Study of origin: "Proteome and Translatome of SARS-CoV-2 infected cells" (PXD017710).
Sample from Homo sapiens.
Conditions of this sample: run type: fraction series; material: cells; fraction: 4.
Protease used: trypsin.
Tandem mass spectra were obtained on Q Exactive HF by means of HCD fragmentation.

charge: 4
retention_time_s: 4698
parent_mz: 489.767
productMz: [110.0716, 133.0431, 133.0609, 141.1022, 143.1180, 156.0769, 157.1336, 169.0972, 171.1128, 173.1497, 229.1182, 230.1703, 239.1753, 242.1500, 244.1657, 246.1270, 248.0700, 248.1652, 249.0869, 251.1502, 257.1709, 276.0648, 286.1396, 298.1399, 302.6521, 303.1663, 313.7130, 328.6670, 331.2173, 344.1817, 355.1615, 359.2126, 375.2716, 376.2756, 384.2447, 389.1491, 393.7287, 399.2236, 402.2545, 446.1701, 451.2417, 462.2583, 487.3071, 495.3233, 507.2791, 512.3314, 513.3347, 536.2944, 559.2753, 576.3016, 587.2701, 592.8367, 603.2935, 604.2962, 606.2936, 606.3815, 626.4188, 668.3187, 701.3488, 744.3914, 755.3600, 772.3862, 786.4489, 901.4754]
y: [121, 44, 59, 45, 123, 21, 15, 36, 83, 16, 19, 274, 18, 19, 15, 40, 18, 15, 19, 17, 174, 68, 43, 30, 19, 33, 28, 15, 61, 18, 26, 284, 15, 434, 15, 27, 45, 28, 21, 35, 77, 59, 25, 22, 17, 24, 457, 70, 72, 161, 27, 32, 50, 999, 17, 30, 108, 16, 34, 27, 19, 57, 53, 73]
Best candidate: (tmt)-EMNPALGIDC(cam)LHK(tmt)
Conf.: high
Mods: a TMT 6/10/11-plex tag on the N-terminus, carbamidomethylation on C10 and a TMT 6/10/11-plex tag on K13; Elemental formula: C79[13C]8H144N20[15N]2O24S2; Calculated mass: 1955.0374 Da; Backbone bonds with an ion: 10 of 12; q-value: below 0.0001; From protein: T-complex protein 1 subunit epsilon (CCT5, P48643); Residues: 484-496; Precursor neutral mass: 1955.039 Da
Assignments: 110.0716 imm H | 133.0431 imm C(cam) | 141.1022 internal PA-CO | 143.1180 internal LG-CO | 169.0972 internal PA | 171.1128 internal LG | 229.1182 internal ID | 230.1703 tag ion | 242.1500 internal ALG | 248.0700 internal DC(cam)-CO | 251.1502 internal LH | 257.1709 y2(2+) | 276.0648 internal DC(cam) | 286.1396 internal GID | 313.7130 y3(2+) | 331.2173 a1 | 359.2126 b1 | 376.2756 y1 | 389.1491 internal IDC(cam) | 393.7287 y4(2+) | 399.2236 internal LGID | 446.1701 internal GIDC(cam) | 451.2417 y5(2+) | 462.2583 a2 | 495.3233 y2-H2O | 513.3347 y2 | 536.2944 y7(2+) | 576.3016 a3 | 587.2701 b3-NH3 | 592.8367 y8(2+) | 604.2962 b3 | 626.4188 y3 | 701.3488 b4 | 744.3914 a5 | 755.3600 b5-NH3 | 772.3862 b5 | 786.4489 y4 | 901.4754 y5